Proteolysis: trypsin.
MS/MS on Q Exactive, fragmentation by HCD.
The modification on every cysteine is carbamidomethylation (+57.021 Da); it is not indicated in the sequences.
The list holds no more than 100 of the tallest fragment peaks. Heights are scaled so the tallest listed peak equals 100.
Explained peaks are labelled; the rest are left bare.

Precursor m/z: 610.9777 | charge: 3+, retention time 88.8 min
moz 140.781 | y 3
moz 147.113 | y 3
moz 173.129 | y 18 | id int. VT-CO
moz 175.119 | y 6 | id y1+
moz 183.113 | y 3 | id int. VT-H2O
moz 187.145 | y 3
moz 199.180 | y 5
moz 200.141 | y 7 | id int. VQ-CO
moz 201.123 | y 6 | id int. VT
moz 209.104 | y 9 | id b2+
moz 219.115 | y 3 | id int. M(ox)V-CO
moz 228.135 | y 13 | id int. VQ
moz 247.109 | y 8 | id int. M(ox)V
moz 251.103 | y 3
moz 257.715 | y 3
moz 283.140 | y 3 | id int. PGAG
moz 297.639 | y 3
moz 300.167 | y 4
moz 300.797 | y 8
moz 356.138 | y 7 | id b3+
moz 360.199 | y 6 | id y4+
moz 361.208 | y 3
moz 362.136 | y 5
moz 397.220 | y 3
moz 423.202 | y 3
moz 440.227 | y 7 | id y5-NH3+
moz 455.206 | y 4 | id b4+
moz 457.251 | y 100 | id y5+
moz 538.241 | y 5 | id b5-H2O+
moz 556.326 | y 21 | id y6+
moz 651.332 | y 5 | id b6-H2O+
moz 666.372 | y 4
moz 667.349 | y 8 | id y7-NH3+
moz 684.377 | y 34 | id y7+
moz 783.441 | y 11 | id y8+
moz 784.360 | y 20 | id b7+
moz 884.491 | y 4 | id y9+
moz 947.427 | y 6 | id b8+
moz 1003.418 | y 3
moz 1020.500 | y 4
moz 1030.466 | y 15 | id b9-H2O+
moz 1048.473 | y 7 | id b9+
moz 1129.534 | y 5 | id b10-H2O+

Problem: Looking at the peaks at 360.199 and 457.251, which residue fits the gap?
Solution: The spacing comes out at 97.052. That corresponds to proline (P), residue mass 97.053.

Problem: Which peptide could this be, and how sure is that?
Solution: AHM(ox)VTLDYTVQVPGAGR (0.99)

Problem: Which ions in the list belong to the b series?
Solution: b2, b3, b4, b7, b8 and b9.